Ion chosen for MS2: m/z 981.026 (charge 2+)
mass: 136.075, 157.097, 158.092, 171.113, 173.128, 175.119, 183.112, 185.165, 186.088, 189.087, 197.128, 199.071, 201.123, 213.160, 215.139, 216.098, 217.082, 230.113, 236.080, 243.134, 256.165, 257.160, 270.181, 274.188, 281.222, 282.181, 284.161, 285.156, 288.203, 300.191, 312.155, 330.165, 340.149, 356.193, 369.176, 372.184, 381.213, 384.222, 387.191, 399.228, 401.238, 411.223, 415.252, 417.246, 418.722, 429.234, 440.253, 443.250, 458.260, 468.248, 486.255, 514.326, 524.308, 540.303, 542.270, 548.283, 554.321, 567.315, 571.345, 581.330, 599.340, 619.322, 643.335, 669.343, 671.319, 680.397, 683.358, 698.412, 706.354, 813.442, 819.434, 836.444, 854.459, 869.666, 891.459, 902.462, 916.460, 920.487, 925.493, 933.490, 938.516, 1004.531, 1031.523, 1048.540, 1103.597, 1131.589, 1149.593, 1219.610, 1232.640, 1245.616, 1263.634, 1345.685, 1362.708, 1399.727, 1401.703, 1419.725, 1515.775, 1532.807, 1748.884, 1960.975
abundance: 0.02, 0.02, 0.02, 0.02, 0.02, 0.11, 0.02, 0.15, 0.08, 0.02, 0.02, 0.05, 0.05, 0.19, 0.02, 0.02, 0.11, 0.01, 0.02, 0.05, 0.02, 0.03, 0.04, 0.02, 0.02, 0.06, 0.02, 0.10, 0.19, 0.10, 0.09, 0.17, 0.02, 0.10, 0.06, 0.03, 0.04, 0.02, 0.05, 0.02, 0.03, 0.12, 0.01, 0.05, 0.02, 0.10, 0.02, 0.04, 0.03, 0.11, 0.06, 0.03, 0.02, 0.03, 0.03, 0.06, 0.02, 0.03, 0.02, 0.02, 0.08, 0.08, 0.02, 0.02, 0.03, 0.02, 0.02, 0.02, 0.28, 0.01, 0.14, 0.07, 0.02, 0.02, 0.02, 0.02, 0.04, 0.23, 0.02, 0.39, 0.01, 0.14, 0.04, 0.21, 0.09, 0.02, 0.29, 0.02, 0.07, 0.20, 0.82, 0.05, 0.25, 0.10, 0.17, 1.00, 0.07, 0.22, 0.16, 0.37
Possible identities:
1) VLSELGVNTQTLSAMEIR: confident
Formula: C83H145N23O29S; Share of listed intensity explained: 72%; Precursor neutral mass: 1960.037 Da; Order not shown by the fragments: V1-L2
Peak assignments: 175.119 (y1), 288.203 (y2), 417.246 (y3), 548.283 (y4), 619.322 (y5), 706.354 (y6), 819.434 (y7), 920.487 (y8), 1048.540 (y9), 1149.593 (y10), 1263.634 (y11), 1362.708 (y12), 1419.725 (y13), 1532.807 (y14), 1748.884 (y16), 213.160 (b2), 300.191 (b3), 429.234 (b4), 599.340 (b6), 698.412 (b7), 158.092 (y1-17), 1031.523 (y9-17), 1131.589 (y10-18), 1245.616 (y11-18), 1345.685 (y12-17), 1401.703 (y13-18), 1515.775 (y14-17), 282.181 (b3-18), 411.223 (b4-18), 524.308 (b5-18), 581.330 (b6-18), 680.397 (b7-18), 185.165 (a2), 401.238 (a4), 571.345 (a6), 157.097 (internal-GV), 171.113 (internal-LG), 173.128 (internal-LS-28), 183.112 (internal-LS-18), 189.087 (internal-SE-28), 197.128 (internal-TL-18), 199.071 (internal-SE-18), 201.123 (internal-LS), 215.139 (internal-TL), 216.098 (internal-NT), 217.082 (internal-SE), 230.113 (internal-TQ), 243.134 (internal-EL), 270.181 (internal-LGV), 312.155 (internal-LSE-18), 330.165 (internal-LSE), 384.222 (internal-LGVN), 443.250 (internal-LSEL)

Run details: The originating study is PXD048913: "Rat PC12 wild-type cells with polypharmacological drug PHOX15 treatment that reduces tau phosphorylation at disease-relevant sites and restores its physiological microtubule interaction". organism=Rattus norvegicus. NGF-differentiated PC12 cells were lysed in 8 M urea, reduced, alkylated and digested with trypsin/Lys-C; phosphopeptides were enriched with TiO2. Nano-LC on a PepMap C18 column, 180 min gradient, Q Exactive, label-free quantification. Proteolytic enzyme: trypsin. Instrument used: Q Exactive.